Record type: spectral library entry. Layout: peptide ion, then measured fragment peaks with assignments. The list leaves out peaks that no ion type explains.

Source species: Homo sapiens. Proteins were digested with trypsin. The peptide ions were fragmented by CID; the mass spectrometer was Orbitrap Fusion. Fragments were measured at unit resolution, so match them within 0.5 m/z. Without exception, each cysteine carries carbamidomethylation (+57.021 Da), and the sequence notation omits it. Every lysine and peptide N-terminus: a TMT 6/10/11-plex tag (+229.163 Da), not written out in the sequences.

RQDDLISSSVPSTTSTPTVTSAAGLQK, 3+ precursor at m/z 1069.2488
1489.75,125 = y13;1351.44,151 = b25++;1331.58,228 = b10 13C
1330.51,725 = b10;1302.48,532 = y11 13C;1301.55,999 = y11
1295.15,161 = b24++;1266.64,350 = b23++;1152.02,179 = b20++
1101.55,230 = b19++;1043.06,215 = b18-H2O++;1039.39,172 = b7-H2O
1004.38,389 = y8;952.69,292 = b16++;943.85,541 = b16-H2O++
938.51,560 = y17++;902.16,114 = b15++;816.23,110 = y6
745.34,368 = y5;744.27,196 = b4;674.37,289 = y4
665.92,197 = b10++;616.29,110 = b9++
Match probability: 0.99

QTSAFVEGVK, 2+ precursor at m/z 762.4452
1167.47,99 = y9 13C;1166.35,444 = y9;1065.34,283 = y8
1049.49,196 = b8;993.28,168 = b7 13C;992.23,560 = b7
978.48,250 = y7;907.42,350 = y6;863.32,391 = b6
753.58,999 = parent-H2O++;661.39,360 = y4;618.54,88 = b4 13C
617.40,337 = b4;546.37,202 = b3;532.35,718 = y3
475.41,104 = y2;459.35,157 = b2;457.33,120 = y2-H2O
376.33,566 = y1;358.29,276 = b1 or y1-H2O;330.24,118 = a1
Match probability: 0.99

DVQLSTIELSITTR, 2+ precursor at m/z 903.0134
1460.83,355 = y13;1361.66,419 = y12;1120.61,999 = y10
1015.47,171 = y9-H2O;968.43,281 = b7-H2O;932.53,274 = y8
894.09,760 = parent-H2O++;873.36,273 = b6;819.35,307 = y7
802.49,165 = y7-NH3;772.39,290 = b5;690.36,379 = y6
685.27,450 = b4;577.35,165 = y5;572.30,646 = b3
444.24,233 = b2;345.17,379 = b1
Match probability: 0.99